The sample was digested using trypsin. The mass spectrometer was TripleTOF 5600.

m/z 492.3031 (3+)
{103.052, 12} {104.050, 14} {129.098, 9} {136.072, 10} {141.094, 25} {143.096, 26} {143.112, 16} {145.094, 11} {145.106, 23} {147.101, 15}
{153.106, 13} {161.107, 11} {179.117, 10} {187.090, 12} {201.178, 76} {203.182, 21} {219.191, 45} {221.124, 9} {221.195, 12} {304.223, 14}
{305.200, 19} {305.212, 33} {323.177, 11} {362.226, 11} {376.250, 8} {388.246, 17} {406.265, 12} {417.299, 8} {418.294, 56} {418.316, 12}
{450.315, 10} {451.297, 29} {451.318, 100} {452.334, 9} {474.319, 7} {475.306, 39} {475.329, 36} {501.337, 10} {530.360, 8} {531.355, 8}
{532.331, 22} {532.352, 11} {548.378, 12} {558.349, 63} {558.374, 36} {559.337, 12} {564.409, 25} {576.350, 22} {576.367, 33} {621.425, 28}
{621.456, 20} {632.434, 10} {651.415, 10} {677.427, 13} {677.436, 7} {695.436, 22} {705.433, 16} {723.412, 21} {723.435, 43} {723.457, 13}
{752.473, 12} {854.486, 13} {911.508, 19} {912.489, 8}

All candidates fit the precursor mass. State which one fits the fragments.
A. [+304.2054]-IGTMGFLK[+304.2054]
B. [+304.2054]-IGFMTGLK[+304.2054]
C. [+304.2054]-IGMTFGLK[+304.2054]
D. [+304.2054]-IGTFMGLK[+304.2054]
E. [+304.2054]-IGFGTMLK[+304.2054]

Candidate D. Matched b and y ions by option: 5 for A, 6 for B, 6 for C, 9 for D and 5 for E.

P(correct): 99%
Peak annotations: 451.32 = y1, 558.35 = b3-H2O, 418.29 = b1, 723.44 = b4, 576.37 = b3, 305.21 = tag ion, 621.43 = y3, 564.41 = y2, 911.51 = b6, 705.43 = b4-H2O, 854.49 = b5, 752.47 = y4, 548.38 = a3